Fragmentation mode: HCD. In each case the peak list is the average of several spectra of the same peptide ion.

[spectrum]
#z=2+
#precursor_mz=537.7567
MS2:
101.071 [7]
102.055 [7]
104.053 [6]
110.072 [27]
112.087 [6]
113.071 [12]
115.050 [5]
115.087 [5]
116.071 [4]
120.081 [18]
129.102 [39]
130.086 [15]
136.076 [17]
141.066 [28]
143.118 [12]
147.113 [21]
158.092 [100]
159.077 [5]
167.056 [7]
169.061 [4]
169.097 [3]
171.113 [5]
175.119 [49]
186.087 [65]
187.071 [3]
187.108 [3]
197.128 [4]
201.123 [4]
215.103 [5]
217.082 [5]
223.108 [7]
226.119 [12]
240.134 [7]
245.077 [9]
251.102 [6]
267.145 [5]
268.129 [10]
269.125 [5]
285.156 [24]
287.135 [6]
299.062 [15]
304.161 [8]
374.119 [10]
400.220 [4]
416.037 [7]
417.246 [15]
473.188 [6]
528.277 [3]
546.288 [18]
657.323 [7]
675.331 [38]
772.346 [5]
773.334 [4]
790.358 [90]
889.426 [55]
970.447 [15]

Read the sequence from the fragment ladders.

Converting the precursor at m/z 537.7567 (2+) to neutral mass gives 1073.499 Da.

y series, reading in from the C-terminus, initial value water plus a proton (19.018):
y1 175.119: +156.101 = R
y2 304.161: +129.042 = E
y3 417.246: +113.085 = L/I
y4 546.288: +129.042 = E
y5 675.331: +129.043 = E
y6 790.358: +115.027 = D
y7 889.426: +99.068 = V
The whole peptide (MH+) lies 185.08 above the last y ion, matching a gap that could be A + N, or G + Q

b series (read from the N-terminus; start 1.007, a proton):
b2 186.087: +185.080 = a gap that could be A + N, or G + Q
b3 285.156: +99.069 = V

Putting the steps together: <gap 185.080>VDEELER. This is not a full sequence. L = Leu or Ile.

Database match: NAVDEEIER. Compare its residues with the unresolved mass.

185.080: NA, 185.080 by calculation
The peptide's calculated mass is 1073.499 Da.

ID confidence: 0.99
Peaks accounted for:
ion	m/z
immonium E	102.055
immonium R-NH3	112.087
internal-AV-CO	143.118
a2	158.092
b2-NH3	169.061
internal-AV	171.113
y1	175.119
b2	186.087
internal-VD-CO	187.108
internal-VD	215.103
internal-DE-CO	217.082
internal-DE	245.077
b3-H2O	267.145
b3-NH3	268.129
b3	285.156
y2-NH3	287.135
y2	304.161
internal-DEE	374.119
y3-NH3	400.220
y3	417.246
internal-VDEE	473.188
y4-H2O	528.277
y4	546.288
y5-H2O	657.323
y5	675.331
y6-H2O	772.346
y6-NH3	773.334
y6	790.358
y7	889.426